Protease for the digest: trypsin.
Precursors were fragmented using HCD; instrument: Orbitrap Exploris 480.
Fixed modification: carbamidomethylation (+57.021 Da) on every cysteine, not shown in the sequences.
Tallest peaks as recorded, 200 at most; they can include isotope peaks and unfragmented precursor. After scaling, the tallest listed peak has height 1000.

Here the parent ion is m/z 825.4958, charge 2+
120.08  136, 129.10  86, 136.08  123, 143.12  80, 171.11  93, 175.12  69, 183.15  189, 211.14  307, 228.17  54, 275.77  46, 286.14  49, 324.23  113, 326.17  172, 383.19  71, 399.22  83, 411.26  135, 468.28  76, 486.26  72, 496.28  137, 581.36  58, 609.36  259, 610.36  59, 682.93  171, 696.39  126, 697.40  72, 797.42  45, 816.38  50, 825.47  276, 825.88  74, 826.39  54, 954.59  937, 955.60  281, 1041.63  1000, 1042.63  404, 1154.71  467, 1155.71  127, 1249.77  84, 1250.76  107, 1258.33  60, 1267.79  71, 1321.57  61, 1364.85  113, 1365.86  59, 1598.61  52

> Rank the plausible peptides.
GLDPLLSPELLLTLR
Conf.: 99%

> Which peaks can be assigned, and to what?
143.12 a2, 171.11 b2, 175.12 y1, 183.15 internal PL-CO, 211.14 internal PL, 286.14 b3, 324.23 internal PLL, 326.17 internal LDP, 383.19 b4, 411.26 internal PLLS, 468.28 a5, 496.28 b5, 581.36 a6, 609.36 b6, 682.93 y12^2+, 696.39 b7, 954.59 y8, 955.60 y8 iso1, 1041.63 y9, 1042.63 y9 iso1, 1154.71 y10, 1155.71 y10 iso1, 1249.77 y11-H2O, 1250.76 y11-NH3, 1267.79 y11, 1364.85 y12, 1365.86 y12 iso1

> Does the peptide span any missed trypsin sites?
No missed cleavages.

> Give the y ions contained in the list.
y1, y8, y9, y10, y11 and y12.

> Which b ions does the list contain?
b2, b3, b4, b5, b6 and b7.